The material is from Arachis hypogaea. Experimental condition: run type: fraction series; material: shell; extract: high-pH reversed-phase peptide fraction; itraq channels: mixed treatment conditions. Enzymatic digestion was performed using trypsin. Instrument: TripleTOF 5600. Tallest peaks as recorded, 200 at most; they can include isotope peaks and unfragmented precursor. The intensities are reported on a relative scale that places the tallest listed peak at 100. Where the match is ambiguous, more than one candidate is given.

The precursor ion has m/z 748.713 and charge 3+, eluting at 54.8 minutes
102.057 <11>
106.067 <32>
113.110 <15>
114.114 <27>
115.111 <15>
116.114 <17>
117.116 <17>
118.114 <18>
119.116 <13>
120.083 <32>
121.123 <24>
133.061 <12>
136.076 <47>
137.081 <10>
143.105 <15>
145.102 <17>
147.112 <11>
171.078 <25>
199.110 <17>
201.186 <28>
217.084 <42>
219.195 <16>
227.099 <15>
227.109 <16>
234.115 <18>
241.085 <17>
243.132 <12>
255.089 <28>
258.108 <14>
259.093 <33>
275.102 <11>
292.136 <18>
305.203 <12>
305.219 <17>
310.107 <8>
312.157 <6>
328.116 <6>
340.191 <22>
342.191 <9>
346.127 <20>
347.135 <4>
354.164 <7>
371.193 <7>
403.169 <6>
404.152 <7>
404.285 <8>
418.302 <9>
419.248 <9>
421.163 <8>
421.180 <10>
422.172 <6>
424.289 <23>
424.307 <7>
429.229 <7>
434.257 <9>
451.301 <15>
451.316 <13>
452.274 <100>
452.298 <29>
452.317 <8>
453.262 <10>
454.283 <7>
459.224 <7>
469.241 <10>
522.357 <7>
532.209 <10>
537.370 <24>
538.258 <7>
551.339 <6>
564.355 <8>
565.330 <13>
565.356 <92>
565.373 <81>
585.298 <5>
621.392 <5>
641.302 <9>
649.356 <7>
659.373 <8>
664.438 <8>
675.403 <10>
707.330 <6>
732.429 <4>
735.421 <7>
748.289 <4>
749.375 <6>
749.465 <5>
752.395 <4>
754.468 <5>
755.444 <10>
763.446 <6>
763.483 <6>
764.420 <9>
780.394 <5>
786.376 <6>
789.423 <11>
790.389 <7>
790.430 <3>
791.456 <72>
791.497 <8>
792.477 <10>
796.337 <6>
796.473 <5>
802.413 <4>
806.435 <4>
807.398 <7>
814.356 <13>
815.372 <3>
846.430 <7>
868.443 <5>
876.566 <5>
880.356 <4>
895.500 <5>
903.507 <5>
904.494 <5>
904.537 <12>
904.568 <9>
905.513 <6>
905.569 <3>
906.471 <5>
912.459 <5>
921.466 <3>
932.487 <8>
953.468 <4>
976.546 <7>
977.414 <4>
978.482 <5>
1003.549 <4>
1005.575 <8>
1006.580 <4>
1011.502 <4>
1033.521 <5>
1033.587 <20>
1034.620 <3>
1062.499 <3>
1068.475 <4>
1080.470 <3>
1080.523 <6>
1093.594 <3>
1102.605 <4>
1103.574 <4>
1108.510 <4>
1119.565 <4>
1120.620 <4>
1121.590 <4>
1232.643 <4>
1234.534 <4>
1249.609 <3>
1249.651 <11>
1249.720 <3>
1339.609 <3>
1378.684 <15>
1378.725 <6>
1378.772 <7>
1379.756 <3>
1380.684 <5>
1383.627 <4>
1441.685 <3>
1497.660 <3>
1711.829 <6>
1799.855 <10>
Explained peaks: 113.110 -> tag reporter, 114.114 -> tag reporter, 115.111 -> tag reporter, 116.114 -> tag reporter, 117.116 -> tag reporter, 118.114 -> tag reporter, 119.116 -> tag reporter, 121.123 -> tag reporter, 133.061 -> y(1), 136.076 -> Imm-Y, 137.081 -> Imm-Y+i, 217.084 -> y(2)-NH3, 371.193 -> internal QEL, 424.289 -> a(1), 429.229 -> y(4)-NH3, 452.274 -> b(1), 537.370 -> a(2), 565.373 -> b(2), 791.456 -> b(4), 904.537 -> b(5), 1033.587 -> b(6), 1102.605 -> b(7)-H2O, 1120.620 -> b(7), 1249.651 -> b(8), 1378.684 -> b(9)
Rank 1: [+304.2054]-FLPELESEEYQELVTN
Estimated probability: 99%
Also possible: none
Modified residues: an iTRAQ 8-plex tag on the N-terminus
Molecular formula: C94[13C]7H154N21[15N]O35
Monoisotopic mass: 2243.1152 Da
Share of listed intensity explained: 34%
Cleavages seen: 9 of 15
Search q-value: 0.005
Neutral mass: 2243.117 Da
Specificity: one end was not made by the enzyme